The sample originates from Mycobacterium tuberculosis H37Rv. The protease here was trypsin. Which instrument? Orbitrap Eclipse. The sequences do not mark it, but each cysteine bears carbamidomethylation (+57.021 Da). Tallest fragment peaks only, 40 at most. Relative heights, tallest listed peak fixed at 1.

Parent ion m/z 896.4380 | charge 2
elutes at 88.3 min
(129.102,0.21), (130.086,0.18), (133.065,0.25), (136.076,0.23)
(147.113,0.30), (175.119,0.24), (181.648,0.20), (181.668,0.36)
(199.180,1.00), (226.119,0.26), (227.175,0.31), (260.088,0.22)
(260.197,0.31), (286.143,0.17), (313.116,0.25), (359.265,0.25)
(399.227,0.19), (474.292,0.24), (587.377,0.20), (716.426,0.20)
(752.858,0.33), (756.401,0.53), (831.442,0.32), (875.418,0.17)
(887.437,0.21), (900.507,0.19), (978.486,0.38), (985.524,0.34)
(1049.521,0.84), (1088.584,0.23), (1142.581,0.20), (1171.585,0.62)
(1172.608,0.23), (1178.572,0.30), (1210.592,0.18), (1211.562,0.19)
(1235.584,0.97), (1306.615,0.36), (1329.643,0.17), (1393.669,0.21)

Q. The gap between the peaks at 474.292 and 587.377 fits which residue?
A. Peak-to-peak difference 113.085; matches leucine or isoleucine (L/I), residue mass 113.084.

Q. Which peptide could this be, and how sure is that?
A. LLGDSAGEAM[Oxidation]DELDVIK
Match confidence: 0.99
Alternative assignments: none close

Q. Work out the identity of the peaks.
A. y1-H2O 129.102; y1-NH3 130.086; y1 147.113; a2 199.180; b2 227.175; int. GDS 260.088; y2 260.197; y3 359.265; b4 399.227; y4 474.292; y5 587.377; y6 716.426; y7 831.442; precursor-H2O²⁺ 887.437; y8 978.486; y9-CH4SO 985.524; y9 1049.521; y11-CH4SO 1171.585; y10 1178.572; y11 1235.584; y12 1306.615; y13 1393.669